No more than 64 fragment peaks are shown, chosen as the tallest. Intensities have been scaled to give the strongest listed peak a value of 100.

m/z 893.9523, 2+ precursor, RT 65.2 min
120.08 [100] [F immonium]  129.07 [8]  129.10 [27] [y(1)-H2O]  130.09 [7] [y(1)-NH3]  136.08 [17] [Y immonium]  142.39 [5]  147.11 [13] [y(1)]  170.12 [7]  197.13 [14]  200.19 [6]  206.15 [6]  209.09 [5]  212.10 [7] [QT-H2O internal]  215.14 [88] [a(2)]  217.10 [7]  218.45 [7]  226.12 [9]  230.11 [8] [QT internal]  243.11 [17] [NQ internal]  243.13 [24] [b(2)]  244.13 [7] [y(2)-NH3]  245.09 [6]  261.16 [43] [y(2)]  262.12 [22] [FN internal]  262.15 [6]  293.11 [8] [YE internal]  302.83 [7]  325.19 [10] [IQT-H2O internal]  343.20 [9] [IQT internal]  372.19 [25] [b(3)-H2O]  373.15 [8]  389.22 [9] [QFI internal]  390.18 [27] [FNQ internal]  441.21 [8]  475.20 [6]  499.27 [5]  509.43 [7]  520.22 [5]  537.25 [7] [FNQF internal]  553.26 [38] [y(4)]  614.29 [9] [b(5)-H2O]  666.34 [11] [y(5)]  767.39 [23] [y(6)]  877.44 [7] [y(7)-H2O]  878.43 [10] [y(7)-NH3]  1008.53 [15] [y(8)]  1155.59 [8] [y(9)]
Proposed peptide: EIFNQFIQTLYENK
Posterior probability: 99%
Calculated mass: 1785.8938 Da
Matched intensity: 82%
Backbone bonds with an ion: 8 of 13
Protein: SnoaL-like domain-containing protein (AFUA_4G09280, Q4WPH5)
Neutral mass: 1785.890 Da

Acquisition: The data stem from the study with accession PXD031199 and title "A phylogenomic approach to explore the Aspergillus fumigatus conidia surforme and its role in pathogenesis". Sample conditions: material: conidial surface peptides (trypsin shaving); medium: potato dextrose agar. The peptides come from proteins digested with trypsin. Data were collected on Q Exactive HF.